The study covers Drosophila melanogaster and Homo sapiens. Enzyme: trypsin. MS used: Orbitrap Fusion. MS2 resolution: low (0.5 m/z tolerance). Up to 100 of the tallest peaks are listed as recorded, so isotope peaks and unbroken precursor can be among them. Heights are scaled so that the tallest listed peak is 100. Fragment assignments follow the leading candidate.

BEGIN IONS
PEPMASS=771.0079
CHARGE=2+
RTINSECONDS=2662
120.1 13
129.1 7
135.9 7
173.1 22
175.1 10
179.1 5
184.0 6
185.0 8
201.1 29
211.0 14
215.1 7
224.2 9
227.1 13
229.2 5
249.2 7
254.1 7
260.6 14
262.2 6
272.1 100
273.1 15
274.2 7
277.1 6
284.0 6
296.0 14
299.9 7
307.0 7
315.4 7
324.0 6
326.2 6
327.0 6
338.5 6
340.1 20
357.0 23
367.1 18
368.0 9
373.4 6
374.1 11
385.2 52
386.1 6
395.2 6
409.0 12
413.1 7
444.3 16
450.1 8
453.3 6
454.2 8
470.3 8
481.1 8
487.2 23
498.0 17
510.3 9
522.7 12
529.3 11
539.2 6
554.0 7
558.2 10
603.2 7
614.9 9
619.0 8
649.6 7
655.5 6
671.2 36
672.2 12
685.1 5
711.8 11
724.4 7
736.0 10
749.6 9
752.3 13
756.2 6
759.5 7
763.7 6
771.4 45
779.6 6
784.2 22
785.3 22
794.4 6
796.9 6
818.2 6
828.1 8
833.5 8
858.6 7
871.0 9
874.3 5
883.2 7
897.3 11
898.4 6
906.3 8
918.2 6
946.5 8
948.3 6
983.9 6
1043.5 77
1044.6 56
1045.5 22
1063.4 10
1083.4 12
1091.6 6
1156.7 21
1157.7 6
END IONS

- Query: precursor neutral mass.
  Result 1540.001 Da; calc: (m/z − 1.00728) × 2.

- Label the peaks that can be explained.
  272.1 [b3] | 1043.5 [y9] | 1044.6 [y9 isotope] | 385.2 [b4] | 671.2 [y12^2] | 201.1 [b2] | 173.1 [a2] | 1156.7 [y10] | 367.1 [b4-18] | 444.3 [y4] | 470.3 [a5] | 833.5 [y7] | 129.1 [y1-18] | 254.1 [b3-18] | 135.9 [immonium Y] | 1157.7 [y10 isotope] | 386.1 [b4 isotope]

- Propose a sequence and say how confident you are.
  SLALLPLYILALLK (confidence 0.99)